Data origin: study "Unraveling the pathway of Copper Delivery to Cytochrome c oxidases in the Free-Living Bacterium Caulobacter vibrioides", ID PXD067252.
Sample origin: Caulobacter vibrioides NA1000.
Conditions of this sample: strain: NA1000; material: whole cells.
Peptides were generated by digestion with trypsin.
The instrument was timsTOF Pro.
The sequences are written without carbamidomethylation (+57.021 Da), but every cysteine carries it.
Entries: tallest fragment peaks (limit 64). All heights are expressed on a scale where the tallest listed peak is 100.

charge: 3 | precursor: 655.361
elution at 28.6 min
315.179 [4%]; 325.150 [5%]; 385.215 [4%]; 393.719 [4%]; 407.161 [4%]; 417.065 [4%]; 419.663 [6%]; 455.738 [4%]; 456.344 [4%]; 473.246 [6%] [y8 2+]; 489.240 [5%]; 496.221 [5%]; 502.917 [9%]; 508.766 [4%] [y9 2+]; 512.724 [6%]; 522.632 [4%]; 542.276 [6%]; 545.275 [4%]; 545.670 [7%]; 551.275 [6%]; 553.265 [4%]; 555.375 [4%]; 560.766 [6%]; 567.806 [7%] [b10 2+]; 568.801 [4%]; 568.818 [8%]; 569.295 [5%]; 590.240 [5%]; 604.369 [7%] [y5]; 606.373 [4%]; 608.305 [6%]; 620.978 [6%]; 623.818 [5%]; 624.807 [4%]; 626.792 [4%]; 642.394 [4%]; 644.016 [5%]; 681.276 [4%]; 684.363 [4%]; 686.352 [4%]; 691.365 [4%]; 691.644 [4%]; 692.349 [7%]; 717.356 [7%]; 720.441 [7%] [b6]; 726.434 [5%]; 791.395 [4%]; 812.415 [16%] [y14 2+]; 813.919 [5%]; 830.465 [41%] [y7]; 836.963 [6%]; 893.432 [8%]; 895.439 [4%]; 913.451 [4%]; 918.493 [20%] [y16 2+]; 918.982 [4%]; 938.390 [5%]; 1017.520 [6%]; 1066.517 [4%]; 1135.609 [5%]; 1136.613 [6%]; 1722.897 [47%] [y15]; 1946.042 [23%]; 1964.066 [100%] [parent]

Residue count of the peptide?
Residue count: 17.

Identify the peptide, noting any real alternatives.
1. KIVIEHLDADPEKVTEK (0.99)

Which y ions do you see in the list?
y5, y7, y8, y9, y14, y15 and y16.